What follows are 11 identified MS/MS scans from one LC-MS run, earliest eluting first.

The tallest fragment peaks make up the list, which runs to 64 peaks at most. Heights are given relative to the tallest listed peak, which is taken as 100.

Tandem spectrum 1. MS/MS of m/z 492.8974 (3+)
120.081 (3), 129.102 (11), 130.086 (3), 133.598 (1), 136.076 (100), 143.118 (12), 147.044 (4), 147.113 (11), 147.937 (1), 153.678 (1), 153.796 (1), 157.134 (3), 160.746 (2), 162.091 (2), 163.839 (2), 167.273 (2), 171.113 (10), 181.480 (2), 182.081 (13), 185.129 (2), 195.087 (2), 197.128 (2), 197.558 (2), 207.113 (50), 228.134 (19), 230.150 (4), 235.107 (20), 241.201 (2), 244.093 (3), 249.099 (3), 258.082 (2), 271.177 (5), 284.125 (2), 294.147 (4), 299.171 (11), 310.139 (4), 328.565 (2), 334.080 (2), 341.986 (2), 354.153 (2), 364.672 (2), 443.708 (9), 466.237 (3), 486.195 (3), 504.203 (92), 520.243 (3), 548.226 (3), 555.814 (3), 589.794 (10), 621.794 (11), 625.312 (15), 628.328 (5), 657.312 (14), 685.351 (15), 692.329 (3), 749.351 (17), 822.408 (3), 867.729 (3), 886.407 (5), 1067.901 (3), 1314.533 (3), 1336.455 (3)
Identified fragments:
mz,ion
147.11,y1
294.15,y2
466.24,y4
692.33,y6
749.35,y7
886.41,y8
443.71,y8++
621.79,y11++
657.31,y12++
235.11,b2
364.67,b6++
129.10,y1-H2O
130.09,y1-NH3
230.15,y2-CH4SO
628.33,y6-CH4SO
685.35,y7-CH4SO
822.41,y8-CH4SO
589.79,y11-CH4SO++
625.31,y12-CH4SO++
207.11,a2
157.13,int AL-CO
185.13,int AL
195.09,int HG
228.13,int LN
244.09,int NE
284.13,int GPE
299.17,int ALN
136.08,imm. Y
Matches:
1) YALNEHGPETAM(ox)K, probability 99%
Calculated mass: 1475.6715 Da
Matched intensity: 64%

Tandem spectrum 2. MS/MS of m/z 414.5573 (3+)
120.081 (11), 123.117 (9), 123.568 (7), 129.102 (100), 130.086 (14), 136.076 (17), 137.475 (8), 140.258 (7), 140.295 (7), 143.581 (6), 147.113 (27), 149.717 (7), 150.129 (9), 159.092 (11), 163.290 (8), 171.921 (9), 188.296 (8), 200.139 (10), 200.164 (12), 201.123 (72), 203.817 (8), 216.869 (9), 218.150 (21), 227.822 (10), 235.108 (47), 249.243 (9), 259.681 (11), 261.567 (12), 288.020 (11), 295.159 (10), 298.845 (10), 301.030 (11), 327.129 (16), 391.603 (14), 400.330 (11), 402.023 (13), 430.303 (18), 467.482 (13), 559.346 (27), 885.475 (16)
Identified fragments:
mz,ion
147.11,y1
218.15,y2
430.30,y4
559.35,y5
885.48,y9
129.10,y1-H2O
130.09,y1-NH3
200.14,y2-H2O
201.12,y2-NH3
327.13,int PGDG
Matches:
1) MKPGDGPEVLAK, probability 90%
Calculated mass: 1240.6486 Da
Matched intensity: 49%

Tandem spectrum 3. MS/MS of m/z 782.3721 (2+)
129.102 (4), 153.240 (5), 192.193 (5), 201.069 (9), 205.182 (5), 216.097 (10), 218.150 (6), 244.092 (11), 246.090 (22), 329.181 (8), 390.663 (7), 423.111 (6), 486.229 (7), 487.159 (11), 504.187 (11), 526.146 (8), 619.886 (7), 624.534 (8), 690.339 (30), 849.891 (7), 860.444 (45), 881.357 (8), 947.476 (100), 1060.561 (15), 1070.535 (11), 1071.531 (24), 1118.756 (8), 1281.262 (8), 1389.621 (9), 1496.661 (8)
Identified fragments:
mz,ion
218.15,y2
690.34,y6
860.44,y8
947.48,y9
1060.56,y10
246.09,b2
504.19,b5
129.10,y1-H2O
329.18,y3-NH3
487.16,b5-NH3
216.10,int TN
244.09,int NE
Matches:
1) MNSGNISGLTNEQAK, probability 90%
Calculated mass: 1562.7359 Da
Matched intensity: 64%

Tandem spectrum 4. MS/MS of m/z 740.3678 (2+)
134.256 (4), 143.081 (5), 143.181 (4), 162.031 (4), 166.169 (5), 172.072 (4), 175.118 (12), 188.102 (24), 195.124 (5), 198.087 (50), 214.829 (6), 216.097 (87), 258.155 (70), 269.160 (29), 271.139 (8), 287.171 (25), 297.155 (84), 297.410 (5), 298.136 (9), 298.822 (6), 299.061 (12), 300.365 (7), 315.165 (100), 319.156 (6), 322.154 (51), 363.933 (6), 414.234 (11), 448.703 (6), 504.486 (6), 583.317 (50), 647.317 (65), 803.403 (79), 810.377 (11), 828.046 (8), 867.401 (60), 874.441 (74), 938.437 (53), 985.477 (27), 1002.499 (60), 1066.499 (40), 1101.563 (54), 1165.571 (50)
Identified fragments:
mz,ion
175.12,y1
322.15,y2
647.32,y5
810.38,y6
867.40,y7
938.44,y8
1066.50,y9
1165.57,y10
216.10,b2
315.17,b3
414.23,b4
258.16,y2-CH4SO
583.32,y5-CH4SO
803.40,y7-CH4SO
874.44,y8-CH4SO
1002.50,y9-CH4SO
1101.56,y10-CH4SO
198.09,b2-H2O
297.16,b3-H2O
298.14,b3-NH3
188.10,a2
287.17,a3
Matches:
1) NTVVQAGYPLDM(ox)R, probability 99%
Calculated mass: 1478.7188 Da
Matched intensity: 87%

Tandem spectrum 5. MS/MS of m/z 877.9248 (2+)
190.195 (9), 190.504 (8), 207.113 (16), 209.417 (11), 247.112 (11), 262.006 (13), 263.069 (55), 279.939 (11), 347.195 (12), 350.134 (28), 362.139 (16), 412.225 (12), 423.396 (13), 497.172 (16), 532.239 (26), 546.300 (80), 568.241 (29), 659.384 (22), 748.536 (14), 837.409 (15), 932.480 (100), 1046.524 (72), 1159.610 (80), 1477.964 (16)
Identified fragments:
mz,ion
546.30,y6
659.38,y7
932.48,y10
1046.52,y11
1159.61,y12
350.13,b3
497.17,b4
532.24,b5-CH4SO
207.11,a2
247.11,int M(ox)V
263.07,int DM(ox)
362.14,int DM(ox)V
Matches:
1) AYDM(ox)VLNGSEIGGGSIR, probability 90%
Calculated mass: 1753.8305 Da
Matched intensity: 76%

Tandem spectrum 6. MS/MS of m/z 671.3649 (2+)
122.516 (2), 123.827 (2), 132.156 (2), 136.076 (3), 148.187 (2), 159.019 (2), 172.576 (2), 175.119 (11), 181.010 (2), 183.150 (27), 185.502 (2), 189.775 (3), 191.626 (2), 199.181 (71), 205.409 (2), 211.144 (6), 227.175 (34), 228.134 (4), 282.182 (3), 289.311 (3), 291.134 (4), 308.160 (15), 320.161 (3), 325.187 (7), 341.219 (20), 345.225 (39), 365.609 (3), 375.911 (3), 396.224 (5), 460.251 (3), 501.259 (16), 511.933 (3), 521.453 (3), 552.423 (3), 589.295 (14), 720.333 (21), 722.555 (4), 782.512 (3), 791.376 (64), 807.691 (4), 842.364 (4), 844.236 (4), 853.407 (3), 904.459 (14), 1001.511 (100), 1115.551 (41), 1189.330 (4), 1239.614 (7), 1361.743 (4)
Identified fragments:
mz,ion
175.12,y1
345.23,y3
460.25,y4
589.30,y5
720.33,y6
791.38,y7
904.46,y8
1001.51,y9
501.26,y9++
1115.55,y10
227.18,b2
341.22,b3
199.18,a2
183.15,int PI-CO
211.14,int PI
228.13,int IN
282.18,int PIA
325.19,int INP
396.22,int NPIA
Matches:
1) LINPIAMEDGLR, probability 99%
Calculated mass: 1340.7122 Da
Matched intensity: 83%

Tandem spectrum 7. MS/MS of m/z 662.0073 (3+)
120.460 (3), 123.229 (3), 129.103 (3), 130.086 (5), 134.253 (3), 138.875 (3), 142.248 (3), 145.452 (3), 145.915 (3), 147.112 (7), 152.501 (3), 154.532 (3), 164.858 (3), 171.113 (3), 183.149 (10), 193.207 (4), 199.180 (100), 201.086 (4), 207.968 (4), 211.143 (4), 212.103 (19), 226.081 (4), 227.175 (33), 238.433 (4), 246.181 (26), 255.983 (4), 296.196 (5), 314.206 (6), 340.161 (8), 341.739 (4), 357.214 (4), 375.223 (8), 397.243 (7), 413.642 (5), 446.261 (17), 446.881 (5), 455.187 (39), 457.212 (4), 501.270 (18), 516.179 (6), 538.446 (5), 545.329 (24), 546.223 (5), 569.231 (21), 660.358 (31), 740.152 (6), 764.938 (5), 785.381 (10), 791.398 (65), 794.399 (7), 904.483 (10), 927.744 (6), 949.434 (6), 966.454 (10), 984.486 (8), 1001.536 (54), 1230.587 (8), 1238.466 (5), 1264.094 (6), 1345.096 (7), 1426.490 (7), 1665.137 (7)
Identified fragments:
mz,ion
147.11,y1
246.18,y2
375.22,y3
446.26,y4
545.33,y5
660.36,y6
791.40,y7
904.48,y8
1001.54,y9
501.27,y9++
1230.59,y11
785.38,y14++
227.18,b2
314.21,b3
129.10,y1-H2O
130.09,y1-NH3
357.21,y3-H2O
296.20,b3-H2O
397.24,b4-H2O
966.45,b9-NH3
199.18,a2
171.11,int VA
183.15,int PL-CO
201.09,int AE
211.14,int PL
212.10,int PN
340.16,int PNQ
455.19,int PNQD
457.21,int PLMD
569.23,int PNQDN
Matches:
1) IISTPNQDNPLMDVAEVK, probability 99%
Calculated mass: 1982.9983 Da
Matched intensity: 79%

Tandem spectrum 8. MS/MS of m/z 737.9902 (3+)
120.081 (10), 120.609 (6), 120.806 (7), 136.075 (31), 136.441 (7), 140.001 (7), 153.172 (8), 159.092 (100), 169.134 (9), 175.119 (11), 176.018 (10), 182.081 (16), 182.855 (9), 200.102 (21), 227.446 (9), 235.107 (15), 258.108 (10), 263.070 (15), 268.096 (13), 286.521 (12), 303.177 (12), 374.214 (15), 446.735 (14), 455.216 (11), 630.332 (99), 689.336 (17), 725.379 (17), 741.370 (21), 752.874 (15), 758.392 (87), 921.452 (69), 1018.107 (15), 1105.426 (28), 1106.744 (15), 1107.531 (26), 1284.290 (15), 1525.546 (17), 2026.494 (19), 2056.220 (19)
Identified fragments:
mz,ion
175.12,y1
303.18,y3
374.21,y4
630.33,y7
758.39,y8
921.45,y9
1107.53,y10
689.34,y13++
263.07,b2
1105.43,b10
741.37,y8-NH3
200.10,int AQ
258.11,int DAA
136.08,imm. Y
159.09,imm. W
Matches:
1) M(ox)DEWDAAAQAWYQGQAAAGR, probability 90%
Calculated mass: 2210.9440 Da
Matched intensity: 65%

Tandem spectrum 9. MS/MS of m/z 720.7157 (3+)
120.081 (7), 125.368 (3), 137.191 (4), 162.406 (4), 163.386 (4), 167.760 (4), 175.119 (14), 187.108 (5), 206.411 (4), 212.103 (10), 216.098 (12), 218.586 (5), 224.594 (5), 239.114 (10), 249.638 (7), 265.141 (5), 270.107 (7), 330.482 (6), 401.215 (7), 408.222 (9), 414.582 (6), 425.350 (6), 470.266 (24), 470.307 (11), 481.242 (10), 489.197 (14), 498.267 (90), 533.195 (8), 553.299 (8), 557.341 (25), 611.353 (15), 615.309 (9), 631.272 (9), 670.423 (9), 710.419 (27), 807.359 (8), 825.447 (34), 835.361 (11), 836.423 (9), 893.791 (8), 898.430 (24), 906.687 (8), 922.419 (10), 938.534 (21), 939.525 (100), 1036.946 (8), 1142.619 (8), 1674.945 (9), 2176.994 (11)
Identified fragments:
mz,ion
175.12,y1
401.22,y3
498.27,y4
249.64,y4++
611.35,y5
710.42,y6
825.45,y7
938.53,y8
216.10,b2
615.31,b6
898.43,b9
481.24,y4-NH3
212.10,int PN
553.30,int PNILD
Matches:
1) TNIGQTPGEPNILDVLPPER, probability 99%
Calculated mass: 2159.1222 Da
Matched intensity: 43%

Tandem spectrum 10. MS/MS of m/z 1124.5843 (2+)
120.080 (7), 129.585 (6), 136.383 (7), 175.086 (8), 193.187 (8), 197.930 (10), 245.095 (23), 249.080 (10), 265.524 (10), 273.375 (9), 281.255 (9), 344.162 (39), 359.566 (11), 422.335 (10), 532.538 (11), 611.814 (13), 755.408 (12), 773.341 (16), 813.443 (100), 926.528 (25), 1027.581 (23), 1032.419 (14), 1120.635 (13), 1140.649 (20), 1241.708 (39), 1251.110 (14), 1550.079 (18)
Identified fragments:
mz,ion
813.44,y7
926.53,y8
1027.58,y9
1140.65,y10
1241.71,y11
245.10,int PM(ox)
344.16,int PM(ox)V
Matches:
1) YAPM(ox)VSDQVTLTIPVEAIRE, probability 90%
Calculated mass: 2247.1457 Da
Matched intensity: 56%

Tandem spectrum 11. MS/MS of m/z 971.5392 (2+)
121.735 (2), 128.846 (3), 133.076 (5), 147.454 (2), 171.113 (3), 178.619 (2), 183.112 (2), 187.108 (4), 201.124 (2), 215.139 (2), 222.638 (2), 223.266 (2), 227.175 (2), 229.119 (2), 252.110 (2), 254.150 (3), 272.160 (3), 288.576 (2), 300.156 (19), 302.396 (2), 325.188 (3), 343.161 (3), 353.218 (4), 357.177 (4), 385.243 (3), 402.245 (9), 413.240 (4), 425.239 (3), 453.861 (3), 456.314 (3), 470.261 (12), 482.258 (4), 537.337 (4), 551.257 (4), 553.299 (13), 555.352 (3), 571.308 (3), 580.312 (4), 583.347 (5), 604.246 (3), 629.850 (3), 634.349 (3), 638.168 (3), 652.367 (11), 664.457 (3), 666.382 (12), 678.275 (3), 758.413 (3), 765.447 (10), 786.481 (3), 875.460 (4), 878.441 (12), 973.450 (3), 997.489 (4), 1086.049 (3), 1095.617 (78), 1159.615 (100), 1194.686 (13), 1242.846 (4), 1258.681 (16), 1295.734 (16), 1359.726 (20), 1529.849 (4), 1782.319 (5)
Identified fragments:
mz,ion
402.25,y4
786.48,y8
1159.62,y11
580.31,y11++
1258.68,y12
629.85,y12++
1359.73,y13
1529.85,y15
300.16,b3
413.24,b4
470.26,b5
583.35,b6
1095.62,y11-CH4SO
571.31,y11-H2O++
1194.69,y12-CH4SO
1295.73,y13-CH4SO
666.38,b7-H2O
765.45,b8-H2O
272.16,a3
385.24,a4
555.35,a6
171.11,int LG
183.11,int TV-H2O
201.12,int TV
215.14,int LT
227.18,int LL
229.12,int DL
Matches:
1) ADLLGLTVPEM(ox)TALVGGLR, probability 90%
Calculated mass: 1941.0605 Da
Matched intensity: 72%

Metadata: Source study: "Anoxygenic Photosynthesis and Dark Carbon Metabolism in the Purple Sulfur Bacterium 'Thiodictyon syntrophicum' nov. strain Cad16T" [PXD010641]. This one is from Candidatus Thiodictyon syntrophicum str. Cad16. Cell pellets lysed in sodium deoxycholate, sonicated, digested with iST kit; nanoLC C18 column, Q Exactive DDA, label-free quantification with MaxQuant. Digestion: trypsin. Fragmentation by HCD; spectra measured on Q Exactive.